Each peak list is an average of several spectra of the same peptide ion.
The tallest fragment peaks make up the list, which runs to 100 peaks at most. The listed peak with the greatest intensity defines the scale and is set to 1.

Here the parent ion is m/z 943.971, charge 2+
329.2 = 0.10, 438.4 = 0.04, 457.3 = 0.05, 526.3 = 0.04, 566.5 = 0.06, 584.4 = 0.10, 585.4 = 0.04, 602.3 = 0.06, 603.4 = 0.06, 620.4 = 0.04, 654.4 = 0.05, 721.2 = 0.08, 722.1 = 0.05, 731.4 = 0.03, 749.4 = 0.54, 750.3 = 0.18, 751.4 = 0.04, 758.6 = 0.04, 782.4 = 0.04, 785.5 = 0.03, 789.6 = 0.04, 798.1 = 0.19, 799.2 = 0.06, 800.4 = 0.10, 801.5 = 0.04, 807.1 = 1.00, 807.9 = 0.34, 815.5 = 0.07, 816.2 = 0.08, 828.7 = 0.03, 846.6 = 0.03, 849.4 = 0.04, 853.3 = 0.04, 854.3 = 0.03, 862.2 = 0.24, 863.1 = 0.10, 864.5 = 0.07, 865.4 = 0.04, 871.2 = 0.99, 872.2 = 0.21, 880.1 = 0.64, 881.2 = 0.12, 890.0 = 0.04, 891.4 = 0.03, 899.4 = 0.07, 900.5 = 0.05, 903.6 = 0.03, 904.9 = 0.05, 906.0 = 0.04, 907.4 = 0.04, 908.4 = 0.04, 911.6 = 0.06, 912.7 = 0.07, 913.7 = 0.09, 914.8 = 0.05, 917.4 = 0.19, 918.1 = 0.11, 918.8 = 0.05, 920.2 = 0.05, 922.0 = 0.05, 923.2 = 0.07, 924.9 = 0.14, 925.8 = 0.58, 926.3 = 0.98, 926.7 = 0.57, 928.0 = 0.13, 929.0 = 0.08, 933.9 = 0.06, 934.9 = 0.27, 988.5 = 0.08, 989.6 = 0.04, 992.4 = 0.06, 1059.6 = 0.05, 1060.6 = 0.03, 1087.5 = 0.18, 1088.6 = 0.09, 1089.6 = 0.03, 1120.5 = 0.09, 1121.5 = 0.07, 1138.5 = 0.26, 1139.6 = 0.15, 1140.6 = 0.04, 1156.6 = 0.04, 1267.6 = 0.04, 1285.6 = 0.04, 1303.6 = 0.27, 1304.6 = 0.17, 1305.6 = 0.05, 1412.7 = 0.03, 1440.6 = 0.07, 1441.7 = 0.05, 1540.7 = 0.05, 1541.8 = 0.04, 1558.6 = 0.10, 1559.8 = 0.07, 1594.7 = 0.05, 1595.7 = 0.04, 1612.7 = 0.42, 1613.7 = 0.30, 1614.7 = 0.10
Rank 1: GRDKYEPAAVSEHGDKK
Confidence in the match: almost certain
Not ruled out: -
PTMs: none; Elemental formula: C80H127N25O28; Theoretical neutral mass: 1885.9282 Da; Share of listed intensity explained: 47%
Fragment assignments:
- 807.1: b15++
- 871.2: b16++
- 749.4: b6+
- 1612.7: b15+
- 1613.7: b15+ 13C
- 934.9: precursor-H2O++
- 1303.6: b12+
- 1138.5: y11+
- 917.4: b8+
- 750.3: b6+ 13C
- 1087.5: b10+
- 1304.6: b12+ 13C
- 1139.6: y11+ 13C
- 584.4: y5+
- 329.2: b3+
- 800.4: y7+
- 1088.6: b10+ 13C
- 1120.5: y11-H2O+
- 988.5: b9+
- 1440.6: b13+
- 603.4: b5-NH3+
- 602.3: b5-H2O+
- 1441.7: b13+ 13C
- 1540.7: y14-H2O+
- 1594.7: b15-H2O+
- 457.3: b4+
- 585.4: y5+ 13C
- 989.6: b9+ 13C
- 801.5: y7+ 13C
- 620.4: b5+
- 1267.6: y12+
- 1285.6: b12-H2O+
- 782.4: y7-H2O+
- 1156.6: b11-H2O+
- 731.4: b6-H2O+

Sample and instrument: Taxon: Rattus norvegicus. The fragments were produced by CID. Expect fragment mass errors of up to 0.5 m/z.